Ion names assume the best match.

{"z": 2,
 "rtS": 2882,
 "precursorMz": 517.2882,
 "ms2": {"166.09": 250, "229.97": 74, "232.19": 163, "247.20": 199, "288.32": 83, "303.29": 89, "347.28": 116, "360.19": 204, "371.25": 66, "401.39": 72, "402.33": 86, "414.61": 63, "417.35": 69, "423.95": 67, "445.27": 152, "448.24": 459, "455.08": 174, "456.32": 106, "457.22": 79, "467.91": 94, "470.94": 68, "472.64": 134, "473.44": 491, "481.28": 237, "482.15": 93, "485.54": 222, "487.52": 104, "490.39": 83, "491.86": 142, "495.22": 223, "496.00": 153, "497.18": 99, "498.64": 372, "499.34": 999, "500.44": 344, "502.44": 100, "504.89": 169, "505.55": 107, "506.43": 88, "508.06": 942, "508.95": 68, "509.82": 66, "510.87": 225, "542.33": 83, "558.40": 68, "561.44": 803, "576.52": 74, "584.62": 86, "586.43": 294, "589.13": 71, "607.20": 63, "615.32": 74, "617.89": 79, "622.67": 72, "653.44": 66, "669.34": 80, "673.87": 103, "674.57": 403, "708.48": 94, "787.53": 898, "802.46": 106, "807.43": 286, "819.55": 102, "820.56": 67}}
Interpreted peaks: 232.19 -> y2; 347.28 -> y3; 448.24 -> y4; 561.44 -> y5; 674.57 -> y6; 787.53 -> y7; 467.91 -> y8 2+; 247.20 -> b2; 360.19 -> b3; 473.44 -> b4; 586.43 -> b5; 802.46 -> b7; 558.40 -> a5; 508.06 -> parent-H2O 2+
Candidate peptides:
1. VM(ox)LLLTDGR (99%)
Mods: oxidation on M2
Elemental formula: C44H80N12O14S
Mass error: -1.9 ppm
Bonds covered: 7 of 8
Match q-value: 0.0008
Species: Magallana gigas
Precursor neutral mass: 1032.562 Da
Order not fixed by the main ion series: G8-R9

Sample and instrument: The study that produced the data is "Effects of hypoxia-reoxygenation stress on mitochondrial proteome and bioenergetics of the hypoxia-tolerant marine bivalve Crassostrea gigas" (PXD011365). This one is from Magallana gigas. Conditions of this sample: material: gill mitochondria. Protease used: trypsin. The data were collected using CID fragmentation. Fragment masses are of low resolution, good to about 0.5 m/z.